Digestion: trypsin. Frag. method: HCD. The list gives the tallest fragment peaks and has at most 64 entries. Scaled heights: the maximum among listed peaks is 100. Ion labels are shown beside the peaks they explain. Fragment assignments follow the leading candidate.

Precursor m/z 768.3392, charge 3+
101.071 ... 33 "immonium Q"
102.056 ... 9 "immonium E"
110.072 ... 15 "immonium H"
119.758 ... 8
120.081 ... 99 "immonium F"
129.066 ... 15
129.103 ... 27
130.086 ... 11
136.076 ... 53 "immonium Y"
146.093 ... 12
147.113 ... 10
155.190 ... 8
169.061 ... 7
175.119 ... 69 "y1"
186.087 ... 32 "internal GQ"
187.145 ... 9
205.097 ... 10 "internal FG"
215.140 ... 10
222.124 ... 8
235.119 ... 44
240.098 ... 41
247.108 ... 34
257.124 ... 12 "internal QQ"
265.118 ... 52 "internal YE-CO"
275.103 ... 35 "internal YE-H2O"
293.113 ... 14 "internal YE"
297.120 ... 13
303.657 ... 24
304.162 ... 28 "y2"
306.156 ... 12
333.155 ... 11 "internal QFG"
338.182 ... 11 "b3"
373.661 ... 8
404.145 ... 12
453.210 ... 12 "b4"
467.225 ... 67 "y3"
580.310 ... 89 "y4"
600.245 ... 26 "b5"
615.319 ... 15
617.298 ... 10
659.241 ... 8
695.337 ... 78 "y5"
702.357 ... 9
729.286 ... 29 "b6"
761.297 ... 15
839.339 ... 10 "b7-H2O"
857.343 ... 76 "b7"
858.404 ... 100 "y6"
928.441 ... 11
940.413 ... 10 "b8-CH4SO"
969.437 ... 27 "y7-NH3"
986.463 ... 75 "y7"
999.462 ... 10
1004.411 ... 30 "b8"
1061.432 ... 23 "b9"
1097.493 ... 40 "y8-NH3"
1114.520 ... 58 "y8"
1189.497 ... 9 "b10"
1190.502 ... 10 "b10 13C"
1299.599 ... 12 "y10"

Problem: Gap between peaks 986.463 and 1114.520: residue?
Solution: The step is 128.057; glutamine (Q) has residue mass 128.059 and matches it.

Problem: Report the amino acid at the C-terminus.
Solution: Arginine, i.e. R.

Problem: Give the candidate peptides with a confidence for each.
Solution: TVHDM[+15.9949]EQFGQQQYDIYER (almost certain, 99%)

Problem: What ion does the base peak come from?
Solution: It is y6 at m/z 858.404: the last 6 residues (YDIYER), charge 1+.

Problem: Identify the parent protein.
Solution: Plakophilin-4 (PKP4, Q99569, Homo sapiens), residues 357 to 374.